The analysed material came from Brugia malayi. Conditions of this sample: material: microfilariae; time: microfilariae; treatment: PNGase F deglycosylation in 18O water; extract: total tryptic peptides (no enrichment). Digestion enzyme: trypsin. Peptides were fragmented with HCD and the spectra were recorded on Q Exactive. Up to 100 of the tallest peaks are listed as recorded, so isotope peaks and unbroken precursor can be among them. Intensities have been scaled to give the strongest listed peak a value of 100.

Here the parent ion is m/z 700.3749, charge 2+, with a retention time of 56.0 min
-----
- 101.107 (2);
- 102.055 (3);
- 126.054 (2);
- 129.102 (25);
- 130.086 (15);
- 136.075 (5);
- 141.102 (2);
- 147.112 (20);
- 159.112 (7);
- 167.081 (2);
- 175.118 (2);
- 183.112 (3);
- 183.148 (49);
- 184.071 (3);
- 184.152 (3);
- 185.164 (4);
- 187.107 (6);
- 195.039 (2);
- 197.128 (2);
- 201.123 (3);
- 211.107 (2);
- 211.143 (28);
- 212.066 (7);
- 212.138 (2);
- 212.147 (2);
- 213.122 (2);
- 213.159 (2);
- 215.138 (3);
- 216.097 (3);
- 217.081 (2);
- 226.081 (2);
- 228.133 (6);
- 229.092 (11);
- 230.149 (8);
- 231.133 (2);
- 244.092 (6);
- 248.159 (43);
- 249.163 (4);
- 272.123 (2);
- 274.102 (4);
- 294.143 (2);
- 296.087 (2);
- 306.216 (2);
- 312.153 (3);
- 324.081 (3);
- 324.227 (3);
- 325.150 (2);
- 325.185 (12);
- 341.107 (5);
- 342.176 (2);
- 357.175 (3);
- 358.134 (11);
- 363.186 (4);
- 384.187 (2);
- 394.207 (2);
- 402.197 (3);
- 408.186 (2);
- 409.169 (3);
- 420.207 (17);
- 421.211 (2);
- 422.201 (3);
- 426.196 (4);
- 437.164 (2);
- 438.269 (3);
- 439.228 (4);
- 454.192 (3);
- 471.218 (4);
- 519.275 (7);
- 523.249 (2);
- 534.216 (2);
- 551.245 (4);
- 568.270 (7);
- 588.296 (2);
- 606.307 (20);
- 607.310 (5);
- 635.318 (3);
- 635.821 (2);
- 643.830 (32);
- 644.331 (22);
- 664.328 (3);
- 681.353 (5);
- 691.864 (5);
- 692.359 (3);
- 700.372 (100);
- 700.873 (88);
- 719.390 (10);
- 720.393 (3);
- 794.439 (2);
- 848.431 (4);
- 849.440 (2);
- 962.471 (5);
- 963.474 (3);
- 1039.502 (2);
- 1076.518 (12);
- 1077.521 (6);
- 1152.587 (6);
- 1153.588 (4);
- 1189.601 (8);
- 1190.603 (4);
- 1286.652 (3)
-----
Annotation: y(1) +K 147.112; y(2) +T 248.159; y(3) +D 363.186; y(4) +G 420.207; y(5) +V 519.275; y(6) +S 606.307; y(7) +I 719.390; y(8) +E 848.431; y(9) +N 962.471; y(10) +N 1076.518; y(11) +L 1189.601; y(12) +P 1286.652; y(12)^2 643.830; b(2) +IP 211.143; b(3) +L 324.227; b(4) +N 438.269; b(6) +NE 681.353; b(7) +I 794.439; b(11) 1152.587; y(1)-18 129.102; y(1)-17 130.086; y(2)-18 230.149; y(2)-17 231.133; y(4)-18 402.197; y(6)-18 588.296; y(12)-17^2 635.318; b(3)-18 306.216; b(6)-17 664.328; a(2) 183.148; p-17^2 691.864; p^2 700.372; SV-28 internal 159.112; IS-18 internal 183.112; SV internal 187.107; IS internal 201.123; NE-28 internal 216.097; DT internal 217.081; NE-18 internal 226.081; LN internal 228.133; NN internal 229.092; NE internal 244.092; VGD internal 272.123; GDT internal 274.102; PLN internal 325.185; LNN internal 342.176; NEI internal 357.175; NNE internal 358.134; PLNN internal 439.228; LNNE internal 471.218; PLNNE internal 568.270; Imm-K 101.107; Imm-E 102.055; a(2)+i 184.152; b(2)+i 212.147; y(2)+i 249.163; y(4)+i 421.211; y(6)+i 607.310; y(12)-17^2+i 635.821; y(12)^2+i 644.331; p-17^2+i 692.359; p^2+i 700.873; y(7)+i 720.393; y(8)+i 849.440; y(9)+i 963.474; y(10)+i 1077.521; b(11)+i 1153.588; y(11)+i 1190.603
Proposed peptide: IPLNNEISVGDTK
Posterior probability: 99%
Alternative assignments: none
Modified residues: none; Calculated monoisotopic mass: 1398.7355 Da; Mass error: -0.2 ppm; Share of listed intensity explained: 89%; Bond coverage: 12 of 12; Protein match: Major allergen (Bm7385, A0A4E9FMS9); Position in protein: 222-234; Order not shown by the fragments: none